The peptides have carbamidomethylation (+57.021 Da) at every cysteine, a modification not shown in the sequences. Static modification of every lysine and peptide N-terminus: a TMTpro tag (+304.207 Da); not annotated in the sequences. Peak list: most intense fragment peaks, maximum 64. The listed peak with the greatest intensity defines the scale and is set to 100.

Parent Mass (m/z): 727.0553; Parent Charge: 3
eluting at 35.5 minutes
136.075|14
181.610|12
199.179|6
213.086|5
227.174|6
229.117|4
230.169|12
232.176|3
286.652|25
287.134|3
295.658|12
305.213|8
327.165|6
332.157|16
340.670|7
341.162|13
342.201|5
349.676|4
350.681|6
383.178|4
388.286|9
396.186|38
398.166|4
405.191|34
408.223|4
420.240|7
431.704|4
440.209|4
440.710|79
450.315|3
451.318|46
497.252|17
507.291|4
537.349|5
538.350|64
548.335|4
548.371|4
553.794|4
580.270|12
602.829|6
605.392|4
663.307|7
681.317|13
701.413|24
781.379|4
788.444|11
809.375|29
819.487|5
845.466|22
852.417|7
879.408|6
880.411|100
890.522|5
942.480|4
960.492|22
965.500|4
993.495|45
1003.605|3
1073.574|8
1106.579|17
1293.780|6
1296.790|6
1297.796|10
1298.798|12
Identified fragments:
  451.318 y1
  538.350 y2
  701.413 y3
  788.444 y4
  845.466 y5
  960.492 y6
  1073.574 y7
  420.240 b1
  580.270 b2
  681.317 b3
  809.375 b4
  880.411 b5
  993.495 b6
  1106.579 b7
  342.201 y3-H2O²⁺
  942.480 y6-H2O
  663.307 b3-H2O
  781.379 a4
  852.417 a5
  965.500 a6
  199.179 int(IL-CO)
  227.174 int(IL)
  229.117 int(LD)
  136.075 immonium Y
  305.213 intact tag
Best candidate: DCTQAILLDGSYSK
Posterior probability: 0.99
Modifications: only the fixed ones; Monoisotopic mass: 2178.1488 Da; Precursor error: -2.2 ppm; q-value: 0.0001; Precursor neutral mass: 2178.144 Da; Residues the ladder does not order: none

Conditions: The sample was sourced from Homo sapiens. Sample conditions: material: Merkel cell carcinoma cells. Proteolysis: trypsin. How were the spectra acquired? On Orbitrap Eclipse, using HCD.